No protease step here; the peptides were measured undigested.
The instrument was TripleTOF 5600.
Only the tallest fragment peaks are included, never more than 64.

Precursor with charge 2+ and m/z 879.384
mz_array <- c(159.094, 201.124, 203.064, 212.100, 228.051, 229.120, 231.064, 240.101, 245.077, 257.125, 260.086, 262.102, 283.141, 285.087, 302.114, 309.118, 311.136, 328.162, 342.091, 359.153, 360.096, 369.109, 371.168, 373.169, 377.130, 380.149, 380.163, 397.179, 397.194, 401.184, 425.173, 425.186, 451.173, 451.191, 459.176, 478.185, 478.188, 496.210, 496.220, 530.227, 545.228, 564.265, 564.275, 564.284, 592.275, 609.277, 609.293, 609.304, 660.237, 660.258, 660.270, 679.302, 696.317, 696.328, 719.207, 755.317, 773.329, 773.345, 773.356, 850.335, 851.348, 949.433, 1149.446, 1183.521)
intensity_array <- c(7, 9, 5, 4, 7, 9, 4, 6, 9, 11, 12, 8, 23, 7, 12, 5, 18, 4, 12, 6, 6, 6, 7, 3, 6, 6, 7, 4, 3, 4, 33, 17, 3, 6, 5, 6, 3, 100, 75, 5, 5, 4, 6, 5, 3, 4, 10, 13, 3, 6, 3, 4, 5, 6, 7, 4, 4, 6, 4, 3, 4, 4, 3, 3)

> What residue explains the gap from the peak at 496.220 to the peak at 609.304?
Observed 113.084, residue mass 113.084, matched to leucine or isoleucine (L/I).

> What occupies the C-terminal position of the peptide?
That is glutamate (E).

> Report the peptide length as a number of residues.
Number of residues: 17.

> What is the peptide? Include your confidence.
1. [-17.0265]-QGAANALSGDVWDIDNE, 99%

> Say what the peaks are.
y2	262.102
y3	377.130
b3	240.101
b4	311.136
b5	425.173
b6	496.220
b7	609.304
b8	696.328
y2-NH3	245.077
b7-NH3	592.275
b8-NH3	679.302
b10-NH3	851.348
b11-H2O	949.433
a3	212.100
a4	283.141
AAN internal	257.125
SGD internal	260.086
AANA internal	328.162
LSGD internal	373.169
DVW internal	401.184
WDID internal	530.227
immonium W	159.094

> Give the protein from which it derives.
Transferrin receptor protein 1 (TFRC, P02786), residues 743 to 759.

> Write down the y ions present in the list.
y2 and y3.

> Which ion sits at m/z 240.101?
The peak at m/z 240.101 comes from b3, that is, the first 3 residues (QGA), charge 1+.